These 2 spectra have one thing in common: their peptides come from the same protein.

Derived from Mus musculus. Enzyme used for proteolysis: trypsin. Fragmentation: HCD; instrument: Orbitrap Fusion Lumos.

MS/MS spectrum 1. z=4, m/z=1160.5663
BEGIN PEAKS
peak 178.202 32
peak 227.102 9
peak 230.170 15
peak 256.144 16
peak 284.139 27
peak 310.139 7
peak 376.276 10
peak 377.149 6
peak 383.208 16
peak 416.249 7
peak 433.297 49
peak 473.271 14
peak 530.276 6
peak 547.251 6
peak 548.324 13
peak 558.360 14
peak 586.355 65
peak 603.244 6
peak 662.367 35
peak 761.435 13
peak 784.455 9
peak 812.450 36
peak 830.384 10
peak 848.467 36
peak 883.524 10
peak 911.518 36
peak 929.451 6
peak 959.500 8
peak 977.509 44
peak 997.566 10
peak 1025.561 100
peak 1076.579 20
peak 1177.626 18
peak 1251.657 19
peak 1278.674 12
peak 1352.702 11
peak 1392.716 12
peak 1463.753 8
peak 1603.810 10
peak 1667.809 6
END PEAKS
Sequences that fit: {"(tmt)-WGLPEVNPETM(ox)QTSEPWVFAGGDVVGM(ox)ANTTVESVNDGK(tmt)": "98%"}
Assigned peaks:
BEGIN PEAKS
peak 178.202 32 <?>
peak 227.102 9 <int PE>
peak 230.170 15 <intact tag>
peak 256.144 16 <int PW-CO>
peak 284.139 27 <int PW>
peak 310.139 7 <?>
peak 376.276 10 <y1>
peak 377.149 6 <int TM(ox)Q>
peak 383.208 16 <int PWV>
peak 416.249 7 <b1>
peak 433.297 49 <y2>
peak 473.271 14 <b2>
peak 530.276 6 <y8-NH3(2+)>
peak 547.251 6 <?>
peak 548.324 13 <y3>
peak 558.360 14 <a3>
peak 586.355 65 <b3>
peak 603.244 6 <int PETM(ox)Q>
peak 662.367 35 <y4>
peak 761.435 13 <y5>
peak 784.455 9 <a5>
peak 812.450 36 <b5>
peak 830.384 10 <?>
peak 848.467 36 <y6>
peak 883.524 10 <a6>
peak 911.518 36 <b6>
peak 929.451 6 <?>
peak 959.500 8 <y7-H2O>
peak 977.509 44 <y7>
peak 997.566 10 <a7>
peak 1025.561 100 <b7>
peak 1076.579 20 <y8>
peak 1177.626 18 <y9>
peak 1251.657 19 <b9>
peak 1278.674 12 <y10>
peak 1352.702 11 <b10>
peak 1392.716 12 <y11>
peak 1463.753 8 <y12>
peak 1603.810 10 <y14-CH4SO>
peak 1667.809 6 <y14>
END PEAKS

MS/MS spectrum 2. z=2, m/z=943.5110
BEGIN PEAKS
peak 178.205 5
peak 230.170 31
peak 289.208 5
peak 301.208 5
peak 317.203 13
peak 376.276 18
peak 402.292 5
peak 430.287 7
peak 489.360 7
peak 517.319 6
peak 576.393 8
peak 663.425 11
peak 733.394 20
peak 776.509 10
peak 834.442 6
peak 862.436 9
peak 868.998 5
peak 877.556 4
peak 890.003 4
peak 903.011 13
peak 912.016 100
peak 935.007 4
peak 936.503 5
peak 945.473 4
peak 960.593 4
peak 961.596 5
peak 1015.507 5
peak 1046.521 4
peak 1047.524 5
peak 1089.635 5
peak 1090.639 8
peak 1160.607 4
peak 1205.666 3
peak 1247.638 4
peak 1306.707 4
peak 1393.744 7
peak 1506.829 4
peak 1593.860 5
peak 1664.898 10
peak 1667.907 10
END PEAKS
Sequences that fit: {"(tmt)-SLSTDEM(ox)TLSSLK(tmt)": "99%"}
Assigned peaks:
BEGIN PEAKS
peak 178.205 5 <?>
peak 230.170 31 <intact tag>
peak 289.208 5 <a1>
peak 301.208 5 <?>
peak 317.203 13 <b1>
peak 376.276 18 <y1>
peak 402.292 5 <a2>
peak 430.287 7 <b2>
peak 489.360 7 <y2>
peak 517.319 6 <b3>
peak 576.393 8 <y3>
peak 663.425 11 <y4>
peak 733.394 20 <b5>
peak 776.509 10 <y5>
peak 834.442 6 <a6>
peak 862.436 9 <b6>
peak 868.998 5 <?>
peak 877.556 4 <y6>
peak 890.003 4 <?>
peak 903.011 13 <?>
peak 912.016 100 <?>
peak 935.007 4 <parent-NH3(2+)>
peak 936.503 5 <?>
peak 945.473 4 <b7-CH4SO>
peak 960.593 4 <y7-CH4SO>
peak 961.596 5 <y7-CH4SO 13C>
peak 1015.507 5 <?>
peak 1046.521 4 <b8-CH4SO>
peak 1047.524 5 <b8-CH4SO 13C>
peak 1089.635 5 <y8-CH4SO>
peak 1090.639 8 <?>
peak 1160.607 4 <?>
peak 1205.666 3 <?>
peak 1247.638 4 <?>
peak 1306.707 4 <?>
peak 1393.744 7 <?>
peak 1506.829 4 <?>
peak 1593.860 5 <?>
peak 1664.898 10 <?>
peak 1667.907 10 <?>
END PEAKS

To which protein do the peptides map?
Dihydropyrimidine dehydrogenase [NADP(+)] (Dpyd, Q8CHR6).

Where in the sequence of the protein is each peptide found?
SLSTDEMTLSSLK (260-272), WGLPEVNPETMQTSEPWVFAGGDVVGMANTTVESVNDGK (459-497).

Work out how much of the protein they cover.
The covered part amounts to 52 of 1025 residues (5%).